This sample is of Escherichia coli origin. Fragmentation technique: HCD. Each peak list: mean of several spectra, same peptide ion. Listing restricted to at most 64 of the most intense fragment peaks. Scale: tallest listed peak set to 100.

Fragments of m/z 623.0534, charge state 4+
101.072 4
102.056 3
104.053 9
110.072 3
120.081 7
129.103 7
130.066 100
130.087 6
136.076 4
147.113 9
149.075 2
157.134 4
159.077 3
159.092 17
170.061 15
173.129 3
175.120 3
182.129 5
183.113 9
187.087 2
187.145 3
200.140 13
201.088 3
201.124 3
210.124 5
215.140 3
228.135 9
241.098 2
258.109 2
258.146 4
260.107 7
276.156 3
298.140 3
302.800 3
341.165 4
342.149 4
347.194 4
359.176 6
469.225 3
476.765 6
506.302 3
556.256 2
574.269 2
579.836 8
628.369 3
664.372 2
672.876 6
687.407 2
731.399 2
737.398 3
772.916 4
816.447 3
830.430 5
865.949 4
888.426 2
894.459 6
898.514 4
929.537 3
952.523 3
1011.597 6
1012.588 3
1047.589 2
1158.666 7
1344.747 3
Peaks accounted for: y1 at 147.11 | y2 at 276.16 | y3 at 347.19 | y6 at 628.37 | y8 at 898.51 | y9 at 1011.60 | y9^2 at 506.30 | y10 at 1158.67 | y10^2 at 579.84 | y11 at 1344.75 | y11^2 at 672.88 | y12^2 at 737.40 | y13^2 at 772.92 | y14^2 at 830.43 | y15^2 at 865.95 | y1-H2O at 129.10 | y1-NH3 at 130.09 | y2-H2O at 258.15 | a2 at 183.11 | int(LN-CO) at 200.14 | int(AE) at 201.09 | int(LN) at 228.14 | int(ADA) at 258.11 | immonium Q at 101.07 | immonium E at 102.06 | immonium M at 104.05 | immonium F at 120.08 | immonium W at 159.09 | y9 iso1 at 1012.59
Best match: Q[Gln->pyro-Glu]VM[Oxidation]QSWADAEWFLNRPALAEK
P(correct): 95%
Other contenders: none close
Elemental formula: C113H165N29O33S
Calculated monoisotopic mass: 2488.1845 Da
Intensity explained: 43%
Species: Escherichia coli
Residues the ladder does not order: Q1-W6, N14-R15, P16-L18